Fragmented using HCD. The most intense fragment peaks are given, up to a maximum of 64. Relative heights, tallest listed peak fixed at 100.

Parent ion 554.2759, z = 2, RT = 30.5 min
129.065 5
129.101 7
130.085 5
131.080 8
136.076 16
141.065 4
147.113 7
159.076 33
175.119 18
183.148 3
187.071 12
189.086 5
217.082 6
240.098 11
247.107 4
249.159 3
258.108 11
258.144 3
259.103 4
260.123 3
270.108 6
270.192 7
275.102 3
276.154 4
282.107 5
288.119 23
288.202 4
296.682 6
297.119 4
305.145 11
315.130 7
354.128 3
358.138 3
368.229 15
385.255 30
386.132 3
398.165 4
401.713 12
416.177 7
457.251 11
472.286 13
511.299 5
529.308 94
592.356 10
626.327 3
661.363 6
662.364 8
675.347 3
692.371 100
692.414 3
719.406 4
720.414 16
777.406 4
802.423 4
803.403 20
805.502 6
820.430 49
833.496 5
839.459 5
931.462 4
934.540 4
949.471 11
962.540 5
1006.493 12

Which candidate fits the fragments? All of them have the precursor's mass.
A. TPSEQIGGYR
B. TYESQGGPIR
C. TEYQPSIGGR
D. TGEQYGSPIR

Pick D, TGEQYGSPIR.

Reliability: confident, 99%
Annotated peaks:
692.371: y6
529.308: y5
820.430: y7
159.076: b2
385.255: y3
288.119: b3
803.403: y7-NH3
175.119: y1
136.076: imm Y
368.229: y3-NH3
472.286: y4
401.713: y7-H2O^2+
187.071: int. GE
1006.493: y9
240.098: int. EQ-H2O
949.471: y8
258.108: int. EQ
131.080: a2
270.192: y2-H2O
416.177: b4
315.130: int. GEQ
270.108: b3-H2O
511.299: y5-H2O
802.423: y7-H2O
141.065: b2-H2O
398.165: b4-H2O
931.462: y8-H2O
297.119: int. GEQ-H2O
288.202: y2
675.347: y6-NH3
260.123: a3